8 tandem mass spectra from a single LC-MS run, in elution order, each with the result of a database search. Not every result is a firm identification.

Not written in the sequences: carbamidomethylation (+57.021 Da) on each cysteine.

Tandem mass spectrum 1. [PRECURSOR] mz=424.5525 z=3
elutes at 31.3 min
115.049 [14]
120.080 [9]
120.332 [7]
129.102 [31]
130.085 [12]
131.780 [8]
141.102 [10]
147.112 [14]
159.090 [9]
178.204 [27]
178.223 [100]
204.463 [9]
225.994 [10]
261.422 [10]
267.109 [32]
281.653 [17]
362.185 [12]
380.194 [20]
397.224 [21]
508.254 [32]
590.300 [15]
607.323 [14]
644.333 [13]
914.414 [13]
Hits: {"HELQVEM(ox)K(gg)K": "firm"}
Precursor error: +1.3 ppm
Bond coverage: 5 of 8
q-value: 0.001
Fragment matches: y1-H2O at 129.102, y1-NH3 at 130.085, y1 at 147.112, b2 at 267.109, b3-H2O at 362.185, b3 at 380.194, b4 at 508.254, b5-NH3 at 590.300, b5 at 607.323

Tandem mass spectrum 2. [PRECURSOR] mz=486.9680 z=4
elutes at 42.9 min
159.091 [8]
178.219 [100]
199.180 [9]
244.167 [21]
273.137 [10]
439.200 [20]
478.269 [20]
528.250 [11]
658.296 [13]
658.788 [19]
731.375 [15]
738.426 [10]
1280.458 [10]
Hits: {"LSNWEPK(gg)DDAM(ox)SEHR": "tentative"}
Fragment matches: imm(W) at 159.091, y10^3+ at 439.200, y4 at 528.250, y10^2+ at 658.296

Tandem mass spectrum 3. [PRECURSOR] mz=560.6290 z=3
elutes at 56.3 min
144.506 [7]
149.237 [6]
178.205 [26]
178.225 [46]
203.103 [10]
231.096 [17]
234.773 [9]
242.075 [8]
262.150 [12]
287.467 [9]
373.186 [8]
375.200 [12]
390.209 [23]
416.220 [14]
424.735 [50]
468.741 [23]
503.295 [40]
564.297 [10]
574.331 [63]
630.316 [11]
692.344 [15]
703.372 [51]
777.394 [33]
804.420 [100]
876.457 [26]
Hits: {"KSGK(gg)DFVTEALQSR": "tentative", "K(gg)SGKDFVTEALQSR": "tentative"}
The fragments leave the site open.
Fragment matches (best match): internal TE-CO at 203.103, internal TE at 231.096, y2 at 262.150, y3-NH3 at 373.186, y3 at 390.209, y4 at 503.295, y5 at 574.331, b5 at 630.316, y6 at 703.372, b6 at 777.394, y7 at 804.420, b7 at 876.457

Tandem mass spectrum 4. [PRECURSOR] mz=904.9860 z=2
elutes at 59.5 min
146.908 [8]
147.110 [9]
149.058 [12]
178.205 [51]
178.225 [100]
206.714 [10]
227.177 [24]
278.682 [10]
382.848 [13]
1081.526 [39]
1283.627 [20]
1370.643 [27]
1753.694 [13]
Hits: {"LLIVSTTPYSEK(gg)DTK": "good"}
Precursor error: +0.4 ppm
Bond coverage: 5 of 14
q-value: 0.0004
Fragment matches: y1 at 147.110, b2 at 227.177, y8 at 1081.526, y10 at 1283.627, y11 at 1370.643

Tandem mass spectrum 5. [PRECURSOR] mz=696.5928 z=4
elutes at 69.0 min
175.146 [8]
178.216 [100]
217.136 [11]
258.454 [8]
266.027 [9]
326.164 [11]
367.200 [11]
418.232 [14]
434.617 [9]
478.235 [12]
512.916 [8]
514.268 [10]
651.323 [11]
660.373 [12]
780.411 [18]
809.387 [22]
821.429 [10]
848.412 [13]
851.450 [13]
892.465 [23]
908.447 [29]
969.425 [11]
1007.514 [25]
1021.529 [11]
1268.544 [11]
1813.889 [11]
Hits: {"LK(gg)TEGNEQMKVENFEAAVHFYGK": "tentative", "LKTEGNEQMK(gg)VENFEAAVHFYGK": "tentative"}
The fragments leave the site open.
Fragment matches (best match): y5^2+ at 326.164, y3 at 367.200, y4 at 514.268, y5 at 651.323, y7 at 821.429, y8 at 892.465, y9 at 1021.529

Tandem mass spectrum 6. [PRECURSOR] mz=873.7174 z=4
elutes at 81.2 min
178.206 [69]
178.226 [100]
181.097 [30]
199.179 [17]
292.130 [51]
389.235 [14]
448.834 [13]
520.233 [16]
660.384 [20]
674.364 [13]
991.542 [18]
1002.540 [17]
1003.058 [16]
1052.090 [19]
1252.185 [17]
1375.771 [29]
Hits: {"YQLDPTASISAK(gg)VNNSSLIGVGYTQTLRPGVK": "tentative"}
Fragment matches: b2 at 292.130, y28^3+ at 991.542, y19^2+ at 1002.540, y20^2+ at 1052.090, y23^2+ at 1252.185, y13 at 1375.771

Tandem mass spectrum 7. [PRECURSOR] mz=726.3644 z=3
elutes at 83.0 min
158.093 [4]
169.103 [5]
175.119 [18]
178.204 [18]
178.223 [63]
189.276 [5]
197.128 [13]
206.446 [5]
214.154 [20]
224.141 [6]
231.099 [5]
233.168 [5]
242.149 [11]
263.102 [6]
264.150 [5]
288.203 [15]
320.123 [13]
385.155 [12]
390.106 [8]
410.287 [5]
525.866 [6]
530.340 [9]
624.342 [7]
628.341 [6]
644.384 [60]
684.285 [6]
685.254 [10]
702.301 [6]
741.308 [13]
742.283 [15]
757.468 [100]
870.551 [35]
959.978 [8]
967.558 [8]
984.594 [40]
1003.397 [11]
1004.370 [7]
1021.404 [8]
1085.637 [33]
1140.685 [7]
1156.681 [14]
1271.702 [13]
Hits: {"QLCDNAGFDATNILNK(gg)LR": "firm"}
Precursor error: +0.9 ppm
Bond coverage: 11 of 17
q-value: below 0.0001
Fragment matches: y1-NH3 at 158.093, y1 at 175.119, a2 at 214.154, b2-H2O at 224.141, b2 at 242.149, internal FD at 263.102, y2 at 288.203, internal GFD at 320.123, b3-NH3 at 385.155, internal CDN at 390.106, y3 at 530.340, y4 at 644.384, b6-NH3 at 685.254, b7-NH3 at 742.283, y5 at 757.468, y6 at 870.551, y7-NH3 at 967.558, y7 at 984.594, b9-H2O at 1003.397, b9-NH3 at 1004.370, b9 at 1021.404, y8 at 1085.637, y9 at 1156.681, y10 at 1271.702

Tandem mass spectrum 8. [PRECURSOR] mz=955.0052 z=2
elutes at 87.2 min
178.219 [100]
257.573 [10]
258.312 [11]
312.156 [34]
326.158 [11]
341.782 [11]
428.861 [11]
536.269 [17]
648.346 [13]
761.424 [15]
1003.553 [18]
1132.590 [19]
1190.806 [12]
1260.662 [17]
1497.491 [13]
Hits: {"(pyro)-QLPVDIQEEILSGK(gg)SR": "good"}
Precursor error: +0.3 ppm
Bond coverage: 6 of 15
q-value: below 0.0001
Fragment matches: internal PVD at 312.156, b5 at 536.269, y5 at 648.346, y6 at 761.424, y8 at 1003.553, y9 at 1132.590, y10 at 1260.662

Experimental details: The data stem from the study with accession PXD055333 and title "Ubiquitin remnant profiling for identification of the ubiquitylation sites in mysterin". The sample is from Homo sapiens. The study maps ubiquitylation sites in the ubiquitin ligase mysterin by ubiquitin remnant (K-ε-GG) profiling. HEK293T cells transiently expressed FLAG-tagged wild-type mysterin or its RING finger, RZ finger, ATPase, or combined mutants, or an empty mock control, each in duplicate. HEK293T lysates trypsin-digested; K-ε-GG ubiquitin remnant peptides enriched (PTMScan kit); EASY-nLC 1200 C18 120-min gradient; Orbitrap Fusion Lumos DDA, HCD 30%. Sample conditions: strain: HEK293T; material: cells; genotype: mysterin ATPase mutant (K2426A/K2775A) overexpression; extract: K-ε-GG ubiquitin remnant peptide enrichment. Proteins were cut into peptides with trypsin. Fragmentation: HCD; instrument: Orbitrap Fusion Lumos.